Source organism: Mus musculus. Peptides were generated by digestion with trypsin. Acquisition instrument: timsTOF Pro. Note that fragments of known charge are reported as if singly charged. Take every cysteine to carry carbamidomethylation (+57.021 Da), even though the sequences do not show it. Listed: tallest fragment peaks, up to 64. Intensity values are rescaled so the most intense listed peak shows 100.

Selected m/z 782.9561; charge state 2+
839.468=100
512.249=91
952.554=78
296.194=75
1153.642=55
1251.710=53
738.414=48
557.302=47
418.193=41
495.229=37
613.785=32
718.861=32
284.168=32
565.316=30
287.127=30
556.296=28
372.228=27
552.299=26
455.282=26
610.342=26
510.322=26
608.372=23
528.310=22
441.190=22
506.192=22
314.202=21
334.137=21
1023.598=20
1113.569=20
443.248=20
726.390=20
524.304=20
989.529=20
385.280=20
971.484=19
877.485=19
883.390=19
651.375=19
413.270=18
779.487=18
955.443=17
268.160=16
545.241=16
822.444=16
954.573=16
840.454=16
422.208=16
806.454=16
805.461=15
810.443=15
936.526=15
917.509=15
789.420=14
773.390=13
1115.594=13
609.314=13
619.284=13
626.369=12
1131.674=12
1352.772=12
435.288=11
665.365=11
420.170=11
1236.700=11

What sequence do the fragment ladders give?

The precursor's neutral mass is 1563.898 Da, given m/z 782.9561 and charge 2+.

y ladder as read from the C-terminus, with water plus a proton (19.018) as the base:
y2 284.168: +265.150 = a mass that would fit H + K
y4 512.249: +228.081 = a mass that would fit M + P, or N + N
y6 738.414: +226.165 = a gap consistent with L/I + L/I
y7 839.468: +101.054 = T
y8 952.554: +113.086 = L/I
y9 1023.598: +71.044 = A
y11 1251.710: +228.112 = a mass that would fit D + L/I, or E + V, or M + P
From the final y ion to the full peptide (MH+): 313.19 = a gap of unknown composition

b series read N-terminus first; origin at a proton (1.007):
b? 314.202: +313.195 = a gap of unknown composition
b? 413.270: +99.068 = V

Between the cleavages of b 413.270 and y 1023.598, by the precursor mass: 129.04 = E

These singly charged ions give only part of the sequence: [313.195 Da]VEALT[226.165 Da][228.081 Da][265.150 Da]. Leu and Ile weigh the same, so both are written L.

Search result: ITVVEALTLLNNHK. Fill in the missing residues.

ITV weighs 313.200, for the gap of 313.195.
LL weighs 226.168, for the gap of 226.165.
NN weighs 228.086, for the gap of 228.081.
HK weighs 265.154, for the gap of 265.150.
Calculated mass 1563.898 Da; observed 1563.898 Da.

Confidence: 0.99
Peak annotations:
ion	m/z
y2	284.17
y4	512.25
y6	738.41
y7	839.47
y8	952.55
y9	1023.60
y11	1251.71
b3	314.20
b4	413.27
y4-NH3	495.23
y7-NH3	822.44
b3-H2O	296.19
b5-H2O	524.30